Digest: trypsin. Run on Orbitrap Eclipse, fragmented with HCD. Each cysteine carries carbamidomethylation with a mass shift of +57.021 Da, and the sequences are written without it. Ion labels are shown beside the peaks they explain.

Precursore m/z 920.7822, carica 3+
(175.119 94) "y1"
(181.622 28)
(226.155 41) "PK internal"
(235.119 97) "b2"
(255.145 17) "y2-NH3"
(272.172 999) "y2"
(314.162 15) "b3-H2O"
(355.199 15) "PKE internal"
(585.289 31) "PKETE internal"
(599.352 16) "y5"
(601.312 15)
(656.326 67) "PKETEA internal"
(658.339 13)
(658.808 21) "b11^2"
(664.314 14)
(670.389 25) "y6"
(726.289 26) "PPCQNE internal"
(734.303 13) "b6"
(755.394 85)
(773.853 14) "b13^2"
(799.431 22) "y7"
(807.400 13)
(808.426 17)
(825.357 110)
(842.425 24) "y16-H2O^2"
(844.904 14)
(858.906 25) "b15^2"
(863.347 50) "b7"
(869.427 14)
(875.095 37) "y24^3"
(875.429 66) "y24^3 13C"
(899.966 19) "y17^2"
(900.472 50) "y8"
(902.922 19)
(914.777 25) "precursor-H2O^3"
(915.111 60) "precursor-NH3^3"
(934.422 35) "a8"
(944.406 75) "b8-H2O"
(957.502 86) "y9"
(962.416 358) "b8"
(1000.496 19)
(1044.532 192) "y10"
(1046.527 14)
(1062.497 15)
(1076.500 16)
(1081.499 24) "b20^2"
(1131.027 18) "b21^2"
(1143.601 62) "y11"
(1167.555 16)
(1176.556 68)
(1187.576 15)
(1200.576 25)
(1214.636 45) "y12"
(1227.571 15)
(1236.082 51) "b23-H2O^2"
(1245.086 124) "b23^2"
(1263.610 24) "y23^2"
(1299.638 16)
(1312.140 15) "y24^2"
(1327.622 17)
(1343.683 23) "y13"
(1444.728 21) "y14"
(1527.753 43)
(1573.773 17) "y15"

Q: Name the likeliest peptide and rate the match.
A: HPPCQNEVPKETEAVSGTEAVIDPR 0.99